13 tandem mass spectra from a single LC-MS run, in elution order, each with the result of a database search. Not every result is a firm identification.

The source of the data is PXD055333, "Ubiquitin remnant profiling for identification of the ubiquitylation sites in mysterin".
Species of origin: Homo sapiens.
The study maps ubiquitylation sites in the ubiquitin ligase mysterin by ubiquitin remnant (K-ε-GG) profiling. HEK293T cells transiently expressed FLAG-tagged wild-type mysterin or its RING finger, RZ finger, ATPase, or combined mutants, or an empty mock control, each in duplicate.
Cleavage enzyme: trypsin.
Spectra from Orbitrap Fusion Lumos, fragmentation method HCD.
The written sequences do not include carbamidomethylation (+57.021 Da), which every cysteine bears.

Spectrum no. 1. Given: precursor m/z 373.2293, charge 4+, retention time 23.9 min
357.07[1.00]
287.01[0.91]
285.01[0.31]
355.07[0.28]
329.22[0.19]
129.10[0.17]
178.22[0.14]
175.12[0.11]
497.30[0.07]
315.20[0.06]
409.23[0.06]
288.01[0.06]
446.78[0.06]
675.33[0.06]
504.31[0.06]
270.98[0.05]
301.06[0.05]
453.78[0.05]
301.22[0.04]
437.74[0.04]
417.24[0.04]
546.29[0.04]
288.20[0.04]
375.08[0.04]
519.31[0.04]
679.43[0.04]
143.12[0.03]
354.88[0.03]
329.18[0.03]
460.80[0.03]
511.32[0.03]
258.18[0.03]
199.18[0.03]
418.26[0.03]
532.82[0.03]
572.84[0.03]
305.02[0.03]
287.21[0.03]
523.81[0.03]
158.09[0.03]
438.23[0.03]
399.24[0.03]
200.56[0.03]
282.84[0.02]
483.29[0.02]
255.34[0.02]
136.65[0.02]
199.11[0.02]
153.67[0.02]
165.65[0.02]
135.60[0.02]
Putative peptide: not identified

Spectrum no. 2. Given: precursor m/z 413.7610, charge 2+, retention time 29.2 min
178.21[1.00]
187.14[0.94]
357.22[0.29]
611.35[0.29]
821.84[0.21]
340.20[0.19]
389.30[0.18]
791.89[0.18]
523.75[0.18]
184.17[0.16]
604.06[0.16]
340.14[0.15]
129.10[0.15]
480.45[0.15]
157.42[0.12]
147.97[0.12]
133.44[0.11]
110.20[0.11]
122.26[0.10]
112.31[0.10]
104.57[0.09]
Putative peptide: not identified

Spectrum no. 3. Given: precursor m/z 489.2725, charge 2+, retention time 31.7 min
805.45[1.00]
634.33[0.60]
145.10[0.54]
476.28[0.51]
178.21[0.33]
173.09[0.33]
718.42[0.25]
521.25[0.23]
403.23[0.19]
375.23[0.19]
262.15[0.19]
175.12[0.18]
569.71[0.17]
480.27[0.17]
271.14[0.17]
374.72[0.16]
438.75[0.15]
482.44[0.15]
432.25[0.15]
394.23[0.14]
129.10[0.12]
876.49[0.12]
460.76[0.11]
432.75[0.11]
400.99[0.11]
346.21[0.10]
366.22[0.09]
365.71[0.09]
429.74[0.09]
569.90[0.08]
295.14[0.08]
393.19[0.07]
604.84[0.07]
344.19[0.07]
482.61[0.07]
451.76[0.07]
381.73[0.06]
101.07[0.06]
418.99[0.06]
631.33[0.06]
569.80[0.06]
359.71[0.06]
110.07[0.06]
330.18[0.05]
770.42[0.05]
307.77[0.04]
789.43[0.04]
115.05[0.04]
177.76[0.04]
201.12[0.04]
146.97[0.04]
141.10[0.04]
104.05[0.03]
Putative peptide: no peptide assigned

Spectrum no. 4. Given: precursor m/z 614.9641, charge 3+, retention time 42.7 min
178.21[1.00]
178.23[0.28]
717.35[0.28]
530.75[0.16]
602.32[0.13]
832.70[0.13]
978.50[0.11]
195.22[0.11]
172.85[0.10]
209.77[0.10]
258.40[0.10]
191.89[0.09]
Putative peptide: HVK[GG]TGCETVDAVQER, probability 60%; else other, probability 40%
Labelled peaks: 602.32 (y(5)); 717.35 (y(6))

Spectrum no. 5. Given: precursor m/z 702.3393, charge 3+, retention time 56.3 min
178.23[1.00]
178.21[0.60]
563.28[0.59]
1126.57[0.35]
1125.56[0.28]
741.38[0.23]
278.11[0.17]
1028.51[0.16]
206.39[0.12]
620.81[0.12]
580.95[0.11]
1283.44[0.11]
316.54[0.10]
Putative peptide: no reliable match

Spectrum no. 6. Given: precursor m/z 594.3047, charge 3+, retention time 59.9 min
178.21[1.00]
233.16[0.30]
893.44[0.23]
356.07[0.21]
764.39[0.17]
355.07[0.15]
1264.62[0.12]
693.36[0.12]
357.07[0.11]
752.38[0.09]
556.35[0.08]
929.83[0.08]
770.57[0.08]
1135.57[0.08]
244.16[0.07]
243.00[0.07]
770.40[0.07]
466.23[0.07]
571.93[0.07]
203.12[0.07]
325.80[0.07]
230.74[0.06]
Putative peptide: RLK[GG]TQM[Oxidation]AEVRCMK, probability 70%; else other, probability 30%
Labelled peaks: 693.36 (y(5)); 752.38 (b(11)++); 893.44 (y(7))

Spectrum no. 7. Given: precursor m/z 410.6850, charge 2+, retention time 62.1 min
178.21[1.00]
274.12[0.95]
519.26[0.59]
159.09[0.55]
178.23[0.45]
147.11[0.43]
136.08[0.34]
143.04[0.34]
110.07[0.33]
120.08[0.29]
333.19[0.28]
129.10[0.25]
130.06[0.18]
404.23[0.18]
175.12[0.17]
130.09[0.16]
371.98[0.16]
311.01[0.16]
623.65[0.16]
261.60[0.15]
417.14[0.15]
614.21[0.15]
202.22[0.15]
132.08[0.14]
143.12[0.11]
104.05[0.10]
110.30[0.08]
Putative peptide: no reliable match

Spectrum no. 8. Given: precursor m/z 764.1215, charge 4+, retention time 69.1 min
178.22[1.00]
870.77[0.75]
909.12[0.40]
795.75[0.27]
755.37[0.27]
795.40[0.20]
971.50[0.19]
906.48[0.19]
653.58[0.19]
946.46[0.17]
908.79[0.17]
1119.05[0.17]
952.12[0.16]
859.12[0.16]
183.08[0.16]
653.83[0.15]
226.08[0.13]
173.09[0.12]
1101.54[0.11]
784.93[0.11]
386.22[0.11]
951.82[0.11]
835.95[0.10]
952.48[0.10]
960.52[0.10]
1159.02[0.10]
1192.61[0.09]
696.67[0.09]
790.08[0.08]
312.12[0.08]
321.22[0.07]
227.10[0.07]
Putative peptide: no peptide assigned

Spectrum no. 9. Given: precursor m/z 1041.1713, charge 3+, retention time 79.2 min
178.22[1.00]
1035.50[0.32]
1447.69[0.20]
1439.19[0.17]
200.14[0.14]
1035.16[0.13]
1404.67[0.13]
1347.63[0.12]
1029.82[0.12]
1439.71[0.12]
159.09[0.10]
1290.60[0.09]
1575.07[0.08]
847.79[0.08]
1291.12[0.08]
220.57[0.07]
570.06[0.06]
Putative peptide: none found

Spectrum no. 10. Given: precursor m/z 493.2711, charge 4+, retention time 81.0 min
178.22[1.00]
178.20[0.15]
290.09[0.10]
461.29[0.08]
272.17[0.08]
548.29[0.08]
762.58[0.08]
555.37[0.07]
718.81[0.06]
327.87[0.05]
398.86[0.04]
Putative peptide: K[GG]INLNHLLNFTFEPR, probability 30%; else other, probability 70%
Labelled peaks: 272.17 (y(2)); 548.29 (y(4))

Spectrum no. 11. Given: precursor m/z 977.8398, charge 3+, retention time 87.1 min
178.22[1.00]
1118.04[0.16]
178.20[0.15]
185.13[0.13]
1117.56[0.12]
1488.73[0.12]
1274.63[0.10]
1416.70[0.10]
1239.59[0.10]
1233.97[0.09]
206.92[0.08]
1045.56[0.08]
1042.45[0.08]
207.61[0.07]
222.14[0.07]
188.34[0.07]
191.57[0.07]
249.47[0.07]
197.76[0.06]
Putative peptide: unassigned

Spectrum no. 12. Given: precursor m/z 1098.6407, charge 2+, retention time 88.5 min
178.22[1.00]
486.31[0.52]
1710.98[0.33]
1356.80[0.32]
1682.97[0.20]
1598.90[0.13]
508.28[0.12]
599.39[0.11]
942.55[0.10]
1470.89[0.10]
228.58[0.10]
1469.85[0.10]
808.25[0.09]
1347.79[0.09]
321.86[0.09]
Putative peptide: no confident match

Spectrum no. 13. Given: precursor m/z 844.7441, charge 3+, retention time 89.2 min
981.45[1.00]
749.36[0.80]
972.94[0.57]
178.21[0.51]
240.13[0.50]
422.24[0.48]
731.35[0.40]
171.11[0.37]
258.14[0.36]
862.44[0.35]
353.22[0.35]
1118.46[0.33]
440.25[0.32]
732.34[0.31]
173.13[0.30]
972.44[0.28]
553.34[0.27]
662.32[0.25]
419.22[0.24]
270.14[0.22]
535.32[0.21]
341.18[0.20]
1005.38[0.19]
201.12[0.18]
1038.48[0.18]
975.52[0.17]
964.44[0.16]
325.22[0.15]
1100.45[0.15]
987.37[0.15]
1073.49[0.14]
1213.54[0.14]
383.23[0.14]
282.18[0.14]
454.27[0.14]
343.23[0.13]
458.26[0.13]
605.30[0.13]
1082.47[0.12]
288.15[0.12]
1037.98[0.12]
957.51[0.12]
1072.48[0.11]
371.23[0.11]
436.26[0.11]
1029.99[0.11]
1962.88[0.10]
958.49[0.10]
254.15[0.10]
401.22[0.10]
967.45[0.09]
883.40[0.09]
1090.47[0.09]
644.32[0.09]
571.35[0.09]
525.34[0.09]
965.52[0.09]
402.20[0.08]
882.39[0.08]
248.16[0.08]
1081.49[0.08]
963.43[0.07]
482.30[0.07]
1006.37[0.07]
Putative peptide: KELSAKHQSEMEDLQNQFQK[GG], probability 20%; else KELSAK[GG]HQSEMEDLQNQFQK, probability 10%; else other, probability 70%
Labelled peaks for the first candidate: 240.13 (b(2)-H2O); 258.14 (b(2)); 343.23 (a(3)); 353.22 (b(3)-H2O); 371.23 (b(3)); 440.25 (b(4)-H2O); 458.26 (b(4)); 1037.98 (y(16)++); 1038.48 (y(16)++ isotope); 1072.48 (y(17)-H2O++); 1081.49 (y(17)++)